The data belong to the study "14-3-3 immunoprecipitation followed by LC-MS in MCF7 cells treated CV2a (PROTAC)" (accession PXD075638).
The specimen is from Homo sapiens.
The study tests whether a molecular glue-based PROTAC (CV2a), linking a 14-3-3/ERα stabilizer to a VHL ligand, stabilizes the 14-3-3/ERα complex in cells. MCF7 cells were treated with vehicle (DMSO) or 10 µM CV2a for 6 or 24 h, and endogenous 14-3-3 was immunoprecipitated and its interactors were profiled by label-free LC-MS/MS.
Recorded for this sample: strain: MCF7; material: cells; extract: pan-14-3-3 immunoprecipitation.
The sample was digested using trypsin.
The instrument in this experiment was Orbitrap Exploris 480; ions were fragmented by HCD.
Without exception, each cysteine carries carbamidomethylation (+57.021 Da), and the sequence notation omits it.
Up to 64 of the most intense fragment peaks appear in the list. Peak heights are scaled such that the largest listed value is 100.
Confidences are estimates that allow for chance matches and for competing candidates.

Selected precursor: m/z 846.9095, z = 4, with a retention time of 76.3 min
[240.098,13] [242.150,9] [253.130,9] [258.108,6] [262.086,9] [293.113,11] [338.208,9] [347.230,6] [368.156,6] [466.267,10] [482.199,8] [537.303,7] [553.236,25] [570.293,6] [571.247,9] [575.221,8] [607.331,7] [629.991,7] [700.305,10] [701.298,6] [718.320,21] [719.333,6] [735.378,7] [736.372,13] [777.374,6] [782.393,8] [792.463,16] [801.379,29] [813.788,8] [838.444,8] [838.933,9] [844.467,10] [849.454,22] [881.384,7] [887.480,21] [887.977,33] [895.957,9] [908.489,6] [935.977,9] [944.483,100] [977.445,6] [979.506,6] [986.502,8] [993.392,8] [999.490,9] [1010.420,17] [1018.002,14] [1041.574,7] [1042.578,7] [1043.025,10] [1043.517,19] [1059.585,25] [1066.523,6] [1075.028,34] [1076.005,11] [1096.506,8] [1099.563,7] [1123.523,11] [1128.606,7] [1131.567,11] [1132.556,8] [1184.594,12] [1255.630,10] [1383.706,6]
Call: EQQNAFYEILNM[Oxidation]PNLNEEQRN[Deamidated]GFIQSLK - 85% or EQQNAFYEILNM[Oxidation]PNLN[Deamidated]EEQRNGFIQSLK - 10%
The fragments leave the site open.
Matched intensity: 53%; Bonds covered: 14 of 27; Protein: Immunoglobulin G-binding protein A (spa, P38507); Protein positions: 161-188; Measured neutral mass: 3383.609 Da
Explained peaks (first sequence):
mz,ion
347.230,y(3)
792.463,y(7)
782.393,y(13)²⁺
838.933,y(14)²⁺
895.957,y(15)²⁺
944.483,y(16)²⁺
629.991,y(16)³⁺
1018.002,y(17)²⁺
1075.028,y(18)²⁺
1131.567,y(19)²⁺
258.108,b(2)
571.247,b(5)
718.320,b(6)
881.384,b(7)
1010.420,b(8)
1123.523,b(9)
935.977,y(16)-NH3²⁺
1043.025,y(18)-CH4SO²⁺
1066.523,y(18)-NH3²⁺
1099.563,y(19)-CH4SO²⁺
240.098,b(2)-H2O
368.156,b(3)-H2O
482.199,b(4)-H2O
553.236,b(5)-H2O
700.305,b(6)-H2O
701.298,b(6)-NH3
993.392,b(8)-NH3
242.150,int IQ
262.086,int NM[Oxidation]
293.113,int YE